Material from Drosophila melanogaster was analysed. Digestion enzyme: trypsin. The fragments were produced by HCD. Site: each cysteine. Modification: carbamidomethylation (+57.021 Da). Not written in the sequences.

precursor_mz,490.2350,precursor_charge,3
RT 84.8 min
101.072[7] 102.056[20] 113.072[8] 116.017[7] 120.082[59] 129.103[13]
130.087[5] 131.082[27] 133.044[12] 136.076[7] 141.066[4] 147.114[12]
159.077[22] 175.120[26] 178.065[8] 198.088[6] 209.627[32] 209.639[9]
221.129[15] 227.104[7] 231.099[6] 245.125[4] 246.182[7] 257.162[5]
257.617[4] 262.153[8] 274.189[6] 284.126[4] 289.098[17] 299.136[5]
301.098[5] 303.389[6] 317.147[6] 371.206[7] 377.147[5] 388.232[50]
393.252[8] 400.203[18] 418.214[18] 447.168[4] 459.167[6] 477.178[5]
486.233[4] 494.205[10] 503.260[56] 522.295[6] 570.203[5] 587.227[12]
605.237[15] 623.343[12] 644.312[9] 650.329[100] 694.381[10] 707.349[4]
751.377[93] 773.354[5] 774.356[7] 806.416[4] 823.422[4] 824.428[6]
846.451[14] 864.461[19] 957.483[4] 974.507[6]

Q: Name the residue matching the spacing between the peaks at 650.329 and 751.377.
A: The residue matching the gap of 101.048 is threonine (T), residue mass 101.048.

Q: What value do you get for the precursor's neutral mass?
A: The calculation (m/z − 1.00728) × 3 returns 1467.683 Da.

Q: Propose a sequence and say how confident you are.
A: ASGTCQLTFDNVR, 0.99

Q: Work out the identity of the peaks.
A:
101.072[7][imm(Q)] 102.056[20][none] 113.072[8][none] 116.017[7][none] 120.082[59][imm(F)] 129.103[13][none]
130.087[5][none] 131.082[27][a2] 133.044[12][imm(C(cam))] 136.076[7][none] 141.066[4][b2-H2O] 147.114[12][none]
159.077[22][b2] 175.120[26][y1] 178.065[8][none] 198.088[6][b3-H2O] 209.627[32][none] 209.639[9][none]
221.129[15][none] 227.104[7][none] 231.099[6][none] 245.125[4][none] 246.182[7][none] 257.162[5][y2-NH3]
257.617[4][none] 262.153[8][none] 274.189[6][y2] 284.126[4][none] 289.098[17][internal CQ] 299.136[5][b4-H2O]
301.098[5][none] 303.389[6][none] 317.147[6][b4] 371.206[7][y3-NH3] 377.147[5][internal FDN] 388.232[50][y3]
393.252[8][none] 400.203[18][none] 418.214[18][none] 447.168[4][internal GTCQ] 459.167[6][b5-H2O] 477.178[5][b5]
486.233[4][y4-NH3] 494.205[10][none] 503.260[56][y4] 522.295[6][none] 570.203[5][none] 587.227[12][b6-H2O]
605.237[15][b6] 623.343[12][none] 644.312[9][none] 650.329[100][y5] 694.381[10][none] 707.349[4][none]
751.377[93][y6] 773.354[5][none] 774.356[7][none] 806.416[4][none] 823.422[4][none] 824.428[6][none]
846.451[14][y7-H2O] 864.461[19][y7] 957.483[4][none] 974.507[6][y8-H2O]
Probable second peptide in the scan: KGMTPEEATEFVK (3+, m/z 489.58): y1 147.114, y2 246.182, y3 393.252, b4 418.214, y4 522.295, y5 623.343, b6 644.312, y6 694.381, b7 773.354, y7 823.422